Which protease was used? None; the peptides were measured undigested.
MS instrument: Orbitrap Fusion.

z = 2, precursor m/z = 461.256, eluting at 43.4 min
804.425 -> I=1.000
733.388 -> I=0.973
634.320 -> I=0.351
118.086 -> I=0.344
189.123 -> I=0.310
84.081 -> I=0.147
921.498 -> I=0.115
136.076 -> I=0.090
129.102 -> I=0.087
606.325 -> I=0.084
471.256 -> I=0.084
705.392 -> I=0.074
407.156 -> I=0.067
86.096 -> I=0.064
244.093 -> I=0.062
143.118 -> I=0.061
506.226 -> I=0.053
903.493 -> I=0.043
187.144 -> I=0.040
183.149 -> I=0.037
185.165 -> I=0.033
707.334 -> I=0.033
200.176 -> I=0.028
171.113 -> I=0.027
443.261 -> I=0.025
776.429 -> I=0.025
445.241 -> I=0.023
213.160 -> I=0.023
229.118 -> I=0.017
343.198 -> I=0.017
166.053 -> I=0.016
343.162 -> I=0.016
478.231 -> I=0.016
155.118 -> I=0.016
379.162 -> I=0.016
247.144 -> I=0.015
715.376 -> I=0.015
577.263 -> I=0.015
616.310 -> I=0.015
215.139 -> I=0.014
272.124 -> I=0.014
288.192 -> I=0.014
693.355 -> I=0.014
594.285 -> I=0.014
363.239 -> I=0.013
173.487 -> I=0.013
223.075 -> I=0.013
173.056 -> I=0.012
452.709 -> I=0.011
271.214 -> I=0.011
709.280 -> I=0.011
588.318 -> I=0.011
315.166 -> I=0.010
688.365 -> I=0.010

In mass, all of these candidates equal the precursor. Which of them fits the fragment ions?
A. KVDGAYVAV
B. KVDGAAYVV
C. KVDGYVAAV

A
For the b and y ions, the match counts are 8 for A, 4 for B and 5 for C.

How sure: secure
Annotation:
- 84.081: immonium K-NH3
- 118.086: y1
- 136.076: immonium Y
- 171.113: y2-H2O
- 173.056: internal-DG
- 189.123: y2
- 200.176: a2
- 244.093: internal-DGA
- 272.124: internal-VDG
- 288.192: y3
- 343.162: internal-VDGA
- 343.198: b3
- 407.156: internal-DGAY
- 443.261: a5
- 471.256: b5
- 606.325: a6
- 616.310: b6-H2O
- 634.320: b6
- 705.392: a7
- 715.376: b7-H2O
- 733.388: b7
- 776.429: a8
- 804.425: b8
- 921.498: precursor